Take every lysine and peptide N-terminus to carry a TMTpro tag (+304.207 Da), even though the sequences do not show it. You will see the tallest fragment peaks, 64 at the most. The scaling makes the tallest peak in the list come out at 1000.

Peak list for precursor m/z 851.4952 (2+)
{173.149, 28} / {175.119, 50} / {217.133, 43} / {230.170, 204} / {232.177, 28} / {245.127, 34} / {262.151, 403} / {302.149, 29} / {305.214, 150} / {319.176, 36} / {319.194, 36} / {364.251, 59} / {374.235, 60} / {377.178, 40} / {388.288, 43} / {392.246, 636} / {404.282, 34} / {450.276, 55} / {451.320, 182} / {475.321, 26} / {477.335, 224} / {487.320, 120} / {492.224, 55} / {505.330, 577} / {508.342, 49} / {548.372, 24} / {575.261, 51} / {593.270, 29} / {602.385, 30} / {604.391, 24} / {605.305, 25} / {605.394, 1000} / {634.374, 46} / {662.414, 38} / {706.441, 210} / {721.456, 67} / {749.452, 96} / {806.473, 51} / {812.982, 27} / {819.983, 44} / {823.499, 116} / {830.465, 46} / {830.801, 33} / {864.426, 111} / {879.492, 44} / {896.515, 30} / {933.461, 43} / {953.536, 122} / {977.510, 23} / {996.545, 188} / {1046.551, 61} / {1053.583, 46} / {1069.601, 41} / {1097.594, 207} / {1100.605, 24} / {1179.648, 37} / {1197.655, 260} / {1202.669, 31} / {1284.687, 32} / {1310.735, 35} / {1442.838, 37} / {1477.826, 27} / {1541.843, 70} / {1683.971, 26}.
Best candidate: SLPFGW(kyn)TPGK 0.90
Elemental formula: C68[13C]14H126N14[15N]4O20; Calculated mass: 1700.9747 Da; Precursor mass error: +0.7 ppm; Explained intensity: 70%; Precursor neutral mass: 1700.976 Da; Order not shown by the fragments: none
Fragment assignments: 217.13 (PF-CO internal); 245.13 (PF internal); 302.15 (PFG internal); 305.21 (intact tag); 364.25 (a1); 392.25 (b1); 451.32 (y1); 477.34 (a2); 487.32 (b2-H2O); 492.22 (PFGW(kyn) internal); 505.33 (b2); 508.34 (y2); 593.27 (PFGW(kyn)T internal); 602.39 (b3); 605.39 (y3); 706.44 (y4); 721.46 (a4); 749.45 (b4); 806.47 (b5); 879.49 (y5-NH3); 896.52 (y5); 953.54 (y6); 996.55 (b6); 1069.60 (a7); 1097.59 (b7); 1100.61 (y7); 1179.65 (y8-H2O); 1197.66 (y8); 1310.74 (y9)

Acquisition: Origin (species): Mus musculus. Conditions of this sample: strain: C57BL/6J; genotype: wild type; mixed in run: ages 6, 15, 24 and 30 months. Proteins were subjected to digestion with trypsin. Measurements were performed with Orbitrap Fusion Lumos as the instrument.